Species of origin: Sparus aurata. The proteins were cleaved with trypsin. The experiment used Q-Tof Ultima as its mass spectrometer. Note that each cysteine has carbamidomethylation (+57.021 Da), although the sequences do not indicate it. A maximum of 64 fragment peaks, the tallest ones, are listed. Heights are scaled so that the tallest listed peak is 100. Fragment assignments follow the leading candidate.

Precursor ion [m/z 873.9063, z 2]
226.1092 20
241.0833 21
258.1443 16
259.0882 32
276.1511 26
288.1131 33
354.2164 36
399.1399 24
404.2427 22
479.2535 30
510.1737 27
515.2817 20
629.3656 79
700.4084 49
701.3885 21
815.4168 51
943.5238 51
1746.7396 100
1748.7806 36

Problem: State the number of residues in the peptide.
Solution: Residues: 15.

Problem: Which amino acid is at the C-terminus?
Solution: That is lysine (K).

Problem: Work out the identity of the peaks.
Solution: 276.1511 (y2), 404.2427 (y3), 629.3656 (y5), 700.4084 (y6), 815.4168 (y7), 943.5238 (y8), 288.1131 (b3), 258.1443 (y2-H2O), 515.2817 (y4-NH3), 399.1399 (b4-H2O), 241.0833 (internal-EE-H2O), 259.0882 (internal-EE)

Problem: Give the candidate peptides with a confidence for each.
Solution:
#1 TGEEEEEKDAPQKEK - almost certain

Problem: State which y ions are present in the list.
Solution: y2, y3, y5, y6, y7 and y8.

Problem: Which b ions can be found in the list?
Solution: b3.

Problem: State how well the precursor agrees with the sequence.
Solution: With a calculated m/z of 873.9051, the error comes to +1.4 ppm.